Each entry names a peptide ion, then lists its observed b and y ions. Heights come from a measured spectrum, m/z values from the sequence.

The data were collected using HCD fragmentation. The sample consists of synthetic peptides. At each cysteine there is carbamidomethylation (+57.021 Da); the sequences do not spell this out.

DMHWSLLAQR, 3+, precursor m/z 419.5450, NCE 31
175.12 22 y1
187.61 2 y3++
244.15 3 y4++
303.18 20 y2
374.21 100 y3
384.13 29 b3
487.30 53 y4
570.21 13 b4
600.38 4 y5
657.24 24 b5
687.41 2 y6
770.33 7 b6
873.49 1 y7

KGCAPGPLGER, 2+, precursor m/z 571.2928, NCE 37
175.12 15 y1
186.12 6 b2
346.15 5 b3
361.18 5 y3
363.20 6 y7++
417.19 13 b4
474.27 1 y4
628.34 14 y6
725.39 100 y7
781.40 1 b8
796.43 23 y8
956.46 16 y9
967.47 2 b10
1013.48 51 y10

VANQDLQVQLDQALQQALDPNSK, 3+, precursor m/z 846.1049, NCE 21
147.11 4 y1
171.11 2 b2
234.14 8 y2
285.16 2 b3
348.19 2 y3
413.21 4 b4
445.24 100 y4
500.76 8 y9++
528.24 6 b5
557.30 10 y10++
560.27 69 y5
592.82 2 y11++
641.33 16 b6
656.85 4 y12++
673.35 37 y6
744.39 37 y7
769.38 33 b7
770.90 4 y14++
834.93 12 y15++
868.45 43 b8
872.45 31 y8
884.47 8 y16++
948.49 4 y17++
996.51 22 b9
1000.51 33 y9
1005.04 4 y18++
1109.59 12 b10
1113.59 16 y10
1184.63 8 y11
1224.62 12 b11
1312.69 4 y12
1352.68 6 b12
1423.72 10 b13
1427.71 2 y13
1536.80 6 b14
1664.86 2 b15

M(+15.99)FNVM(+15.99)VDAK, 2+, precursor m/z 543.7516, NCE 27
147.11 23 y1
218.15 100 y2
290.14 1 y5++
295.11 66 b2
333.18 40 y3
339.68 1 y6++
396.70 3 y7++
409.15 32 b3
432.25 33 y4
470.23 6 y8++
508.22 26 b4
579.28 54 y5
655.26 8 b5
678.35 43 y6
754.33 3 b6
792.39 96 y7
869.35 8 b7
939.46 21 y8

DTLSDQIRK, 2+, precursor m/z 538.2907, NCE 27
147.11 5 y1
217.08 33 b2
303.21 8 y2
330.17 7 b3
373.71 14 y6++
416.30 6 y3
417.20 6 b4
430.25 63 y7++
465.24 1 b8++
480.78 41 y8++
532.22 4 b5
544.36 26 y4
659.38 27 y5
660.28 2 b6
746.42 100 y6
773.37 1 b7
859.50 37 y7
929.47 7 b8